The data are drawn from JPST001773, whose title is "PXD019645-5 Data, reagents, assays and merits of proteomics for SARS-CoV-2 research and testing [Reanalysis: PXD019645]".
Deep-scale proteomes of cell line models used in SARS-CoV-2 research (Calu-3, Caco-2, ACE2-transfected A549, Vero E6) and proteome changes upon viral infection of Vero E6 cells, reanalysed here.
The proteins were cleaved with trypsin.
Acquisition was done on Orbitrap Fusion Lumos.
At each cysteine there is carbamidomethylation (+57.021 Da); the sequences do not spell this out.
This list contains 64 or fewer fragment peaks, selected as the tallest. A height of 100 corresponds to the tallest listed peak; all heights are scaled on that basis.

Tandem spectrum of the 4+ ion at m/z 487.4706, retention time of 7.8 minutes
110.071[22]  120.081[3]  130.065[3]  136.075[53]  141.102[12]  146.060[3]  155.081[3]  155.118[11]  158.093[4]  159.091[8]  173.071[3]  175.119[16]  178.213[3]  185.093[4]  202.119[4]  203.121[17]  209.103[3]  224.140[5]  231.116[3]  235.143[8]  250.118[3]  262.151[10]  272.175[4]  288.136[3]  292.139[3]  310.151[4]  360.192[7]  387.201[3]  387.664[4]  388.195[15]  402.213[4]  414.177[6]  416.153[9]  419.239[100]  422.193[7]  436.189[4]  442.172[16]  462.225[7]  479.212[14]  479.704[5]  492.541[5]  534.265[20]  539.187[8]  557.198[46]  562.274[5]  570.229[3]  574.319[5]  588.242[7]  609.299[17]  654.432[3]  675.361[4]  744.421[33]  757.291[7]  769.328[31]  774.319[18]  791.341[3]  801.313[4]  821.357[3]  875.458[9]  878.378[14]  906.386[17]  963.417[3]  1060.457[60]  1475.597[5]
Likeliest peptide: IWTAHYDPGHCFAESR
Est. probability: 99%
Alternative assignments: nothing close
PTMs: only the fixed ones
Error: +0.2 ppm
Cleavages seen: 10 of 15
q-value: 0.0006
Observed mass: 1945.853 Da
Interpreted peaks:
- 1060.46: y9
- 136.08: imm Y
- 769.33: y6
- 110.07: imm H
- 906.39: y7
- 609.30: y5
- 175.12: y1
- 262.15: y2
- 416.15: HYD internal
- 159.09: imm W
- 462.23: y4
- 588.24: y10(2+)
- 1475.60: y12
- 492.54: y12(3+)
- 272.18: a2
- 158.09: y1-NH3
- 310.15: TAH internal
- 292.14: PGH internal
- 963.42: y8
- 120.08: imm F